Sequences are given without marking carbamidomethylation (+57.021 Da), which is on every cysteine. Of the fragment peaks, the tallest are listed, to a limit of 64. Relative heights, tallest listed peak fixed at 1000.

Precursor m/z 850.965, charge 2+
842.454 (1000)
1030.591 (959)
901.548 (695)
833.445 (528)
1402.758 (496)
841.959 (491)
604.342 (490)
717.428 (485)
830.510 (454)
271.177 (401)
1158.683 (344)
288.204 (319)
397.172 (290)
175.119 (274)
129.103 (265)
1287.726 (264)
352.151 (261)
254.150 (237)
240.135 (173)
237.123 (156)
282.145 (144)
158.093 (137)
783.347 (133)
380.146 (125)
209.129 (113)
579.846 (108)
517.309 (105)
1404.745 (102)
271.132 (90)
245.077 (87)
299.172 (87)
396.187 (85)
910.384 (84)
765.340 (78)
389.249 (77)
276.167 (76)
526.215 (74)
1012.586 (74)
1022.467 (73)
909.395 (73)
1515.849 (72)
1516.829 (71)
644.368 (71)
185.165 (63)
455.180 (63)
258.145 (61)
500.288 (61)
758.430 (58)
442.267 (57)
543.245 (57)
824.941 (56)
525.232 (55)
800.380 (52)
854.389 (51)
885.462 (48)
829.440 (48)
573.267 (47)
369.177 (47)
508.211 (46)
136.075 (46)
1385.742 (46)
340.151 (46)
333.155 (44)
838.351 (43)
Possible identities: no peptide assigned

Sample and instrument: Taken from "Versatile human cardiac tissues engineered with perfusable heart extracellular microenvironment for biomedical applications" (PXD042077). Organism of origin: Sus scrofa domesticus. Enzyme: trypsin. Precursors were fragmented using HCD; instrument: Q Exactive HF.